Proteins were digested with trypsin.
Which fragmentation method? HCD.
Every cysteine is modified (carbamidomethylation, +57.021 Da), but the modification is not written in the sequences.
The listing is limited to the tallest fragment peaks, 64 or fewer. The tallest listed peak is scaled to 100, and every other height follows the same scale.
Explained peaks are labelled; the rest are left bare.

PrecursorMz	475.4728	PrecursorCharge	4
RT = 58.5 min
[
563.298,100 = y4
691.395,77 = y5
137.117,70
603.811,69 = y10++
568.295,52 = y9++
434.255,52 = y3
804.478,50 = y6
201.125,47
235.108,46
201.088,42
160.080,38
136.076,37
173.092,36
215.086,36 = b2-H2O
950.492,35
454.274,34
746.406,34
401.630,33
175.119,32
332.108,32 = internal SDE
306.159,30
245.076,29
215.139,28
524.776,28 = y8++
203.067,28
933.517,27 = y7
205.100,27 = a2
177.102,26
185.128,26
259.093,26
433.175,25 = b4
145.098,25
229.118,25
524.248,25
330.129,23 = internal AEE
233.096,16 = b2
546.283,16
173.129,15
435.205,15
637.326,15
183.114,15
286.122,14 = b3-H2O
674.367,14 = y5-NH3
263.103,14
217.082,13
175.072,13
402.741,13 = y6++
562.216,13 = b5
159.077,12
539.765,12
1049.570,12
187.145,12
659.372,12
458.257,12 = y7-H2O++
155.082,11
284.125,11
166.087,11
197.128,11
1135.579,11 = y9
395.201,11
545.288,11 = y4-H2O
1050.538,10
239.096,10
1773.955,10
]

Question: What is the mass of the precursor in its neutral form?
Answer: The expression (m/z − 1.00728) × 4 evaluates to 1897.862 Da.

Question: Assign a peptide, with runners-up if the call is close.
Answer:
1. MTAEEMASDELKEMRK 99%

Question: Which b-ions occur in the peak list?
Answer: b2, b4 and b5.

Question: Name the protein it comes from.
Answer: Transcription elongation factor A protein 1 (TCEA1, P23193), residues 223 to 238.